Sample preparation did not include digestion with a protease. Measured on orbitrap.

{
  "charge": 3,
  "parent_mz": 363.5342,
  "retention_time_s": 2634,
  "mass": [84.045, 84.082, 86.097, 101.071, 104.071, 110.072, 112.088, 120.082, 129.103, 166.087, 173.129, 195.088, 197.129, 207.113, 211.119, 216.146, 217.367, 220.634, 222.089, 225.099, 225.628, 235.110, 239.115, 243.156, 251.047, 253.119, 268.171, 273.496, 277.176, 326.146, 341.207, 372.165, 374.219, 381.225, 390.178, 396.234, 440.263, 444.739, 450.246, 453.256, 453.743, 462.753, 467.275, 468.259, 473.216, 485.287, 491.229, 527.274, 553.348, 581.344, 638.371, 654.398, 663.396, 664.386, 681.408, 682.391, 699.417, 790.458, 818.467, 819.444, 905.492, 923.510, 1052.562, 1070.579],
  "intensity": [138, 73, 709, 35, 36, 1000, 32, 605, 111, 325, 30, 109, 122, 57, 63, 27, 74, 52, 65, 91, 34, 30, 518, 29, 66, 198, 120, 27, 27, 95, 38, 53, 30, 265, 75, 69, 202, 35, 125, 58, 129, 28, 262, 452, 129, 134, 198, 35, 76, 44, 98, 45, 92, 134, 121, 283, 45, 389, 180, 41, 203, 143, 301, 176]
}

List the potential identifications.
QLRSITHSF - 0.99

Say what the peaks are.
y1 at 166.09, y2 at 253.12, y3 at 390.18, y4 at 491.23, b4 at 485.29, b6 at 699.42, b8 at 923.51, y2-18 at 235.11, y3-18 at 372.17, y4-18 at 473.22, b3-17 at 381.23, b4-18 at 467.28, b4-17 at 468.26, b5-17 at 581.34, b6-18 at 681.41, b6-17 at 682.39, b6-18^2 at 341.21, b7-18 at 818.47, b7-17 at 819.44, b8-18 at 905.49, b8-18^2 at 453.26, b8-17^2 at 453.74, a1 at 101.07, internal TH-28 at 211.12, internal HS at 225.10, internal TH at 239.12, internal THS at 326.15, imm(Q-17) at 84.05, imm(L/I) at 86.10, imm(H) at 110.07, imm(R-17) at 112.09, imm(F) at 120.08